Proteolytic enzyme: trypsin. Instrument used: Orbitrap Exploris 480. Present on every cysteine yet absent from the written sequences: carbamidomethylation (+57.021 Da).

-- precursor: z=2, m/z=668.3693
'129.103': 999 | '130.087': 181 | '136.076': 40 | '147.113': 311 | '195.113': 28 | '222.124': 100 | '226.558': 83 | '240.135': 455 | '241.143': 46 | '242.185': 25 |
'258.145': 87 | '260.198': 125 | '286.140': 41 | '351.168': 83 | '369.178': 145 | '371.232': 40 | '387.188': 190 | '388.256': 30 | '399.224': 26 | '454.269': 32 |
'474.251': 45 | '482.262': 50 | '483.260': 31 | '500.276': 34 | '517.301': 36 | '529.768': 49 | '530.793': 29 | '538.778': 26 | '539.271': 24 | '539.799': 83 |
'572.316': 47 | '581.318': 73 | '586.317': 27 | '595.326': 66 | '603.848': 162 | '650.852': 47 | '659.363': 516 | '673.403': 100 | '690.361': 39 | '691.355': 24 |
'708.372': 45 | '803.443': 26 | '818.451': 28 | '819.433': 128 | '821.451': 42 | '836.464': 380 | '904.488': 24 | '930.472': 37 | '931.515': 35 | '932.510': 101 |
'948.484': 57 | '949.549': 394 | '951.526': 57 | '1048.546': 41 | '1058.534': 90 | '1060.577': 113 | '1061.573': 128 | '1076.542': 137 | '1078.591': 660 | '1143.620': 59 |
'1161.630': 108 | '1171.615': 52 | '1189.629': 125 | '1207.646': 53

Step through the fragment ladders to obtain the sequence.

Precursor at m/z 668.3693 and 2+, hence neutral mass 1334.724 Da.

Starting from water plus a proton (19.018), the y series reads from the C-terminus:
y1 147.113: +128.095 = K
y2 260.198: +113.085 = L/I
y3 388.256: +128.058 = Q
y4 517.301: +129.045 = E
y5 673.403: +156.102 = R
y6 836.464: +163.061 = Y
y7 949.549: +113.085 = L/I
y8 1078.591: +129.042 = E
Final y -> MH+: 257.14 = a gap that could be E + K, or R + T

b ladder from the N-terminus, baseline proton = 1.007:
b2 258.145: +257.138 = a gap that could be E + K, or R + T
b3 387.188: +129.043 = E
b4 500.276: +113.088 = L/I
b6 819.433: +319.157 = a gap that could be R + Y
b7 948.484: +129.051 = E
b8 1076.542: +128.058 = Q
b9 1189.629: +113.087 = L/I
MH+ - H2O - last b ion: 128.09 = K

Putting the steps together: <gap 257.138>ELYREQLK. This is not a full sequence. L is written for L/I.

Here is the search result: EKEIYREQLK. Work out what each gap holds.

257.138 = EK (calculated 257.138)
Whole peptide: calculated 1334.719 Da, measured 1334.724.

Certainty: secure, 99%
Assignments: 129.10 y1-H2O; 130.09 y1-NH3; 136.08 Y immonium; 147.11 y1; 240.14 b2-H2O; 242.19 y2-H2O; 258.15 b2; 260.20 y2; 369.18 b3-H2O; 371.23 y3-NH3; 387.19 b3; 388.26 y3; 482.26 b4-H2O; 500.28 b4; 517.30 y4; 529.77 b8-H2O++; 530.79 y8-H2O++; 538.78 b8++; 539.80 y8++; 603.85 y9++; 659.36 precursor-H2O++; 673.40 y5; 818.45 y6-H2O; 819.43 b6; 836.46 y6; 930.47 b7-H2O; 948.48 b7; 949.55 y7; 1048.55 a8; 1058.53 b8-H2O; 1060.58 y8-H2O; 1061.57 y8-NH3; 1076.54 b8; 1078.59 y8; 1161.63 a9; 1171.62 b9-H2O; 1189.63 b9